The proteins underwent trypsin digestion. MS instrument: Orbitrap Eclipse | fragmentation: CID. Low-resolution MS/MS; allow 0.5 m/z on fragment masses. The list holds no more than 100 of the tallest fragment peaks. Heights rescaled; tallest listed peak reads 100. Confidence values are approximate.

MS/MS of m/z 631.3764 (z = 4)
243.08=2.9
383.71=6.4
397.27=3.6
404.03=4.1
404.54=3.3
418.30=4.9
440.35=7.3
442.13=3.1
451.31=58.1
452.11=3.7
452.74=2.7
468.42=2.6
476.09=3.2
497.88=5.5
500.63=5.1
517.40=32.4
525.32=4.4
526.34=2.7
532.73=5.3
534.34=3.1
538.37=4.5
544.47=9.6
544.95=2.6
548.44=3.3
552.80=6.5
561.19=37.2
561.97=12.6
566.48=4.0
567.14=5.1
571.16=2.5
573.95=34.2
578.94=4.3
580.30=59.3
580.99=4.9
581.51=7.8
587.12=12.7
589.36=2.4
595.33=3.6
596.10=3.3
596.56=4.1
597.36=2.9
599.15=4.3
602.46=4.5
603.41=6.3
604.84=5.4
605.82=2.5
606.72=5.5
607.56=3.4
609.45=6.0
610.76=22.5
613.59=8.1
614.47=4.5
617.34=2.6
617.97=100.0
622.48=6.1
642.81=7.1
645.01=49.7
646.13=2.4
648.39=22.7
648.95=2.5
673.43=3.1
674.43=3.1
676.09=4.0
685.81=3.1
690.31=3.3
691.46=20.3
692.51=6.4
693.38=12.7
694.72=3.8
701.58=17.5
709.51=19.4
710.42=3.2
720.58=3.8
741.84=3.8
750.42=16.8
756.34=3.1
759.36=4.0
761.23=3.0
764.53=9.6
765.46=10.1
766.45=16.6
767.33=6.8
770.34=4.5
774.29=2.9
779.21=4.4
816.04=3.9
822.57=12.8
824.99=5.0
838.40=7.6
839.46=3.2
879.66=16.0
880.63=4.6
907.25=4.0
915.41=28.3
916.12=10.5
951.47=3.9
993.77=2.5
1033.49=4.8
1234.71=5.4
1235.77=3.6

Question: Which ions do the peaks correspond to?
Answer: b1 418.30, y1 451.31, y1 M+1 452.11, y2 580.30, b8^2 617.97, y9^2 645.01, b3-H2O 691.46, b3-H2O M+1 692.51, y3 693.38, y10^2 701.58, b3 709.51, b3 M+1 710.42, b11-H2O^2 750.42, y4 764.53, y11^2 765.46, b4 766.45, b4 M+1 767.33, y12^2 822.57, b14^2 915.41, b8 1234.71, b8 M+1 1235.77

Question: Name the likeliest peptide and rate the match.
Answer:
  [TMTpro]-LYQGINQLPSVIQALEK[TMTpro] - 0.99

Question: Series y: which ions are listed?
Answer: y1, y2, y3, y4, y9, y10, y11 and y12.

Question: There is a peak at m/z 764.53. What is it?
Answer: The m/z 764.53 peak is y4, meaning the last 4 residues (ALEK), charge 1+.

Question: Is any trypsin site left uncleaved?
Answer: No.

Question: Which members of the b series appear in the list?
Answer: b1, b3, b4, b8 and b14.